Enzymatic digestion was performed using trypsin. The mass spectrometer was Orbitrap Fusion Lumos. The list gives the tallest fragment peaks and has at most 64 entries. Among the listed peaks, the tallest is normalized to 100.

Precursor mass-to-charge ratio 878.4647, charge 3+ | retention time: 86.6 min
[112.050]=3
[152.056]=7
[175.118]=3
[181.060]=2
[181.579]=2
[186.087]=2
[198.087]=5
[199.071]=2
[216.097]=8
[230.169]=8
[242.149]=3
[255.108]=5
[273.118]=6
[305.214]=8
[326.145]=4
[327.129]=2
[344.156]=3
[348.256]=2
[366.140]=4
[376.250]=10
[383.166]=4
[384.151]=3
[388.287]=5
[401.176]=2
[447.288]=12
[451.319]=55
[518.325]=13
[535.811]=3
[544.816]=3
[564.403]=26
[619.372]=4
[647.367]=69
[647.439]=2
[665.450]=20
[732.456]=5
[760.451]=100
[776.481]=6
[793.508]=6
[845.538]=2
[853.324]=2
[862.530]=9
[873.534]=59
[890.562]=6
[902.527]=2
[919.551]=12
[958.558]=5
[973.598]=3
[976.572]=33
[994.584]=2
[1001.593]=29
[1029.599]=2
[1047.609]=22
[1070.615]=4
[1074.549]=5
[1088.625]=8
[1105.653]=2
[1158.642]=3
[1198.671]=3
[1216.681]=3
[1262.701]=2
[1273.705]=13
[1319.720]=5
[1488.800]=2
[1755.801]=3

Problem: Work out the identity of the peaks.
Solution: 451.319 is y1 +K[TMTpro], 564.403 is y2 +L, 665.450 is y3 +T, 793.508 is y4 +Q, 1074.549 is y7 +GGS[Phospho], 376.250 is b1 +[TMTpro]-A, 447.288 is b2 +A, 518.325 is b3 +A, 647.367 is b4 +E, 760.451 is b5 +L, 873.534 is b6 +L, 1001.593 is b7 +Q, 1088.625 is b8 +S, 1216.681 is b9 +Q, 1273.705 is b10 +G, 1488.800 is b12 +SQ, 647.439 is y3-H2O, 776.481 is y4-NH3, 862.530 is y5-H3PO4, 919.551 is y6-H3PO4, 976.572 is y7-H3PO4, 1047.609 is y8-H3PO4, 1262.701 is y10-H3PO4, 1319.720 is y11-H3PO4, 1070.615 is b8-H2O, 1198.671 is b9-H2O, 348.256 is a1, 619.372 is a4, 732.456 is a5, 845.538 is a6, 973.598 is a7, 186.087 is internal-QG, 198.087 is internal-QS-H2O, 216.097 is internal-QS, 242.149 is internal-LQ, 255.108 is internal-SQG-H2O, 273.118 is internal-SQG, 326.145 is internal-QSQ-H2O, 344.156 is internal-QSQ, 401.176 is internal-QSQG, 305.214 is intact tag

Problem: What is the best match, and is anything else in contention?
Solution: [TMTpro]-AAAELLQSQGSQAGGS[Phospho]QTLK[TMTpro]
Confidence: very high